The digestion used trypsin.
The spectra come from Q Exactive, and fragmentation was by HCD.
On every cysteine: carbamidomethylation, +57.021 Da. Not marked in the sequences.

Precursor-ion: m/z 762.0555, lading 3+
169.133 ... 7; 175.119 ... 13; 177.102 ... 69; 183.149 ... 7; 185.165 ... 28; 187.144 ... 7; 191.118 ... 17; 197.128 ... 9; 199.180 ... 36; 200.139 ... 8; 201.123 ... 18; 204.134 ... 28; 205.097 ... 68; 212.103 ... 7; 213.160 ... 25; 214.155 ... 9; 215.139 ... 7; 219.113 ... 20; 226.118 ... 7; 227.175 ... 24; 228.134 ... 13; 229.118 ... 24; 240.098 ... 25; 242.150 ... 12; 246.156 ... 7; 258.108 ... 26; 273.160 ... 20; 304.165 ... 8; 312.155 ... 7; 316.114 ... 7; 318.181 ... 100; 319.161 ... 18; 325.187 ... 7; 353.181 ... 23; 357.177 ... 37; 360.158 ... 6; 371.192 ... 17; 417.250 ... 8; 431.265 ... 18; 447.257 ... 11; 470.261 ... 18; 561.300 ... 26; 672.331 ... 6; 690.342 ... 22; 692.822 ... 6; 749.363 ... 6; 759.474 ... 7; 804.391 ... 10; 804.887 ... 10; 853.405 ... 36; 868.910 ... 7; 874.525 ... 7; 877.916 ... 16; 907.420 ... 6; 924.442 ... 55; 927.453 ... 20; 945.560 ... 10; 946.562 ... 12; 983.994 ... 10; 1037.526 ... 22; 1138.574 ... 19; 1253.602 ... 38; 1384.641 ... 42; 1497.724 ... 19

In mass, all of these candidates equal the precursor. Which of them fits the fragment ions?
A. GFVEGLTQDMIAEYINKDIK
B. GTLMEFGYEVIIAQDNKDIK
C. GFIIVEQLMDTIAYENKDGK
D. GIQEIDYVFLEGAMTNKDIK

C, sequence GFIIVEQLMDTIAYENKDGK.

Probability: 99%
Explained peaks: 177.10 (a2); 185.17 (internal IV-CO); 187.14 (internal TI-CO); 197.13 (internal TI-H2O); 199.18 (internal II-CO); 201.12 (internal VE-CO); 204.13 (y2); 205.10 (b2); 213.16 (internal IV); 214.16 (internal QL-CO); 215.14 (internal TI); 227.18 (internal II); 229.12 (internal VE); 240.10 (internal EQ-H2O); 242.15 (internal QL); 258.11 (internal EQ); 318.18 (b3); 319.16 (y3); 353.18 (internal EQL-H2O); 357.18 (internal VEQ); 360.16 (internal LMD); 371.19 (internal EQL); 431.27 (b4); 447.26 (y4); 470.26 (internal IVEQ); 561.30 (y5); 672.33 (y6-H2O); 690.34 (y6); 692.82 (y12 2+); 749.36 (y13 2+); 804.39 (y14-H2O 2+); 804.89 (y14-NH3 2+); 853.41 (y7); 868.91 (y15-H2O 2+); 877.92 (y15 2+); 907.42 (y8-NH3); 924.44 (y8); 927.45 (y16 2+); 983.99 (y17 2+); 1037.53 (y9); 1138.57 (y10); 1253.60 (y11); 1384.64 (y12); 1497.72 (y13)